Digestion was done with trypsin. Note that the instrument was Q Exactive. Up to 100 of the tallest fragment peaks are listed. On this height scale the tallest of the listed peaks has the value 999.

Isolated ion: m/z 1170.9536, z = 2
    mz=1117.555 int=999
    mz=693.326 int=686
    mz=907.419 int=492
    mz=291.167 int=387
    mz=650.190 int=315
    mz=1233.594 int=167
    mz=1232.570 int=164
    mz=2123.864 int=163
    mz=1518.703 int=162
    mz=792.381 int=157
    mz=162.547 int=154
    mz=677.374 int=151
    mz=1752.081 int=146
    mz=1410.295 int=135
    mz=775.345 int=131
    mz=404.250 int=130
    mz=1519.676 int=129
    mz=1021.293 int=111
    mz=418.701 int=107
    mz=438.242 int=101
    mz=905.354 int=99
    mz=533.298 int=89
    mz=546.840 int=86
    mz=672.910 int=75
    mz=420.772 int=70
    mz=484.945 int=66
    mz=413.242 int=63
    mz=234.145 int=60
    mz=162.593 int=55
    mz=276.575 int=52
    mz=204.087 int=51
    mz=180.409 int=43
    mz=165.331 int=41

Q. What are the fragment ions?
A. 234.15 is y2 +SK, 291.17 is y3 +G, 404.25 is y4 +I, 533.30 is y5 +E, 693.33 is y6 +C[Carbamidomethyl], 792.38 is y7 +V, 907.42 is y8 +D, 1117.56 is y10 +PI, 1232.57 is y11 +D

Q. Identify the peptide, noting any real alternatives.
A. DNDTGC[Carbamidomethyl]C[Carbamidomethyl]GDNDPIDVC[Carbamidomethyl]EIGSK [secure]

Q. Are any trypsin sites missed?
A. Missed cleavages: none.

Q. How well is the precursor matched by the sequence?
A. With a calculated m/z of 1170.9543, the error comes to -0.6 ppm.

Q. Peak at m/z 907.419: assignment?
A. It is y8 at m/z 907.419: the last 8 residues (DVCEIGSK), charge 1+.